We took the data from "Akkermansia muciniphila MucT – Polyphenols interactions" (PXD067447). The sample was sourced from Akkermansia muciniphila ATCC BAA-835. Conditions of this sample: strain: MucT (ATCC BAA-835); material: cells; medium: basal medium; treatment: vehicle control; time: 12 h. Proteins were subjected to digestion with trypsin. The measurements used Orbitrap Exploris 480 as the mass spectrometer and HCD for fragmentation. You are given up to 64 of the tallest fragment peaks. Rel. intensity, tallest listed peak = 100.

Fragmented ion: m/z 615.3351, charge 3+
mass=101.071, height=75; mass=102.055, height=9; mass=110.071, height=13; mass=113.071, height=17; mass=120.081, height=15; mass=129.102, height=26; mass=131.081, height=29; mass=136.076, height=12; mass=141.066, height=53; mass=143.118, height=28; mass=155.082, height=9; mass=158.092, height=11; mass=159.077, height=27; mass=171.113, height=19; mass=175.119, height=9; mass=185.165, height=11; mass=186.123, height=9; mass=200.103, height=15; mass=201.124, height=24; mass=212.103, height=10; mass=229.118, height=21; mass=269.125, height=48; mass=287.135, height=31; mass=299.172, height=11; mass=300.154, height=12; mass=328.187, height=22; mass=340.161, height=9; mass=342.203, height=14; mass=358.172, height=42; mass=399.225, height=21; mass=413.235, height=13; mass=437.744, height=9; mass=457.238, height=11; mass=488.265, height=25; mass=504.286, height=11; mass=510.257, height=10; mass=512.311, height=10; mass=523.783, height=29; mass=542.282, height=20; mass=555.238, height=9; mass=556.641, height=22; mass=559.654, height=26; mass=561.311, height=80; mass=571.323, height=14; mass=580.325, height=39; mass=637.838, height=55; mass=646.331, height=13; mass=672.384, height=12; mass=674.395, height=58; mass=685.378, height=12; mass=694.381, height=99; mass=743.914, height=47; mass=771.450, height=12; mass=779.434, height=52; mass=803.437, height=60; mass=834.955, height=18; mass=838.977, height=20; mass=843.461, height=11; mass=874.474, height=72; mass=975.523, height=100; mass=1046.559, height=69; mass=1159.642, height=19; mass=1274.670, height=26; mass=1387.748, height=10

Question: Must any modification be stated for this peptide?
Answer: Nope.

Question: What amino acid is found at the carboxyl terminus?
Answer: Lysine, K.

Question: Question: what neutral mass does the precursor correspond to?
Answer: Subtract 1.00728 from the m/z and multiply the result by 3: 1842.983 Da.

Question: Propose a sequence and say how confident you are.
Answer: GTQAVLDLATAEIGNSRK
Match confidence: near certain
Other possibilities: none found

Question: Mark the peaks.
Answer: 101.07: imm(Q); 102.06: imm(E); 129.10: y1-18; 131.08: a2; 141.07: b2-18; 143.12: internal AV-28; 159.08: b2; 171.11: internal AV; 200.10: internal QA; 201.12: internal LD-28; 229.12: internal LD; 269.13: b3-18; 287.14: b3; 299.17: internal QAV; 300.15: internal DLA; 328.19: internal VLD; 340.16: b4-18; 342.20: internal LDL; 358.17: b4; 399.23: internal AVLD; 437.74: y8^2+; 457.24: b5; 488.27: y9^2+; 504.29: y4; 523.78: y10^2+; 561.31: y5; 571.32: y11-18^2+; 580.33: y11^2+; 637.84: y12^2+; 674.40: y6; 685.38: y13-18^2+; 694.38: y13^2+; 743.91: y14^2+; 779.43: y15^2+; 803.44: y7; 834.96: y16-17^2+; 843.46: y16^2+; 874.47: y8; 975.52: y9; 1046.56: y10; 1159.64: y11; 1274.67: y12; 1387.75: y13

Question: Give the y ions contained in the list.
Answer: y4, y5, y6, y7, y8, y9, y10, y11, y12, y13, y14, y15 and y16.

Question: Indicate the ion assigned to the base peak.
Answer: The ion y9 gives the peak at m/z 975.523; it corresponds to the last 9 residues (TAEIGNSRK), charge 1+.